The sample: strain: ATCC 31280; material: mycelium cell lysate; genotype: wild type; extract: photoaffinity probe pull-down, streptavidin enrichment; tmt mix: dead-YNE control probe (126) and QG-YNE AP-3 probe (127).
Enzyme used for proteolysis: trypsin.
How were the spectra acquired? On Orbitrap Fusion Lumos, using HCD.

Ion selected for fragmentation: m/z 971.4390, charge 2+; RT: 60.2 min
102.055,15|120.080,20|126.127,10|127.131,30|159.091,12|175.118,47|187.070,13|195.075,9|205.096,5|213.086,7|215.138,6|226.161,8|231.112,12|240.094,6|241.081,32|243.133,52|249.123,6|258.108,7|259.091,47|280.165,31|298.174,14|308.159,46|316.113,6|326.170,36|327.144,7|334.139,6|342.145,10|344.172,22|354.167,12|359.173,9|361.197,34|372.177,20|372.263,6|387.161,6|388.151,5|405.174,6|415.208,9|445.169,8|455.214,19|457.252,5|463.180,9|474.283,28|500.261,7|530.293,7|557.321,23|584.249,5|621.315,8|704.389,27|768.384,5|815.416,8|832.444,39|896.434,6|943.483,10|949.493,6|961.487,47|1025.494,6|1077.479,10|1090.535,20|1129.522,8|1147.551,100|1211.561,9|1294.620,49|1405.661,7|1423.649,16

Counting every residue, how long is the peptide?
15 residues in total.

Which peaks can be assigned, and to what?
102.055: immonium E
120.080: immonium F
159.091: immonium W
175.118: y1
195.075: b2-18
213.086: b2
298.174: a3
308.159: b3-18
316.113: internal-GEE
326.170: b3
334.139: internal-EFG
344.172: y2-17
354.167: internal-LEE-18
361.197: y2
372.177: internal-LEE
405.174: internal-EQF
455.214: b4
457.252: y3-17
463.180: internal-EEFG
474.283: y3
557.321: y4-64
584.249: b5
621.315: y4
704.389: y5-64
768.384: y5
832.444: y6-64
896.434: y6
961.487: y7-64
1025.494: y7
1090.535: y8-64
1147.551: y9-64
1211.561: y9
1294.620: y10-64

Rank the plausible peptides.
(-17.03)-QTLEEFGEEQFM(+15.99)LWR, probability 99%

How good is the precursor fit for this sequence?
Calculated m/z 971.4380 implies an error of +1.0 ppm.

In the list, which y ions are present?
y1, y2, y3, y4, y5, y6, y7 and y9.

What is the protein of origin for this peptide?
2,3-bisphosphoglycerate-dependent phosphoglycerate mutase (gpmA, A0AA45R278), residues 102 to 116.

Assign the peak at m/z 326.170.
The ion b3 gives the peak at m/z 326.170; it corresponds to the first 3 residues (QTL), charge 1+.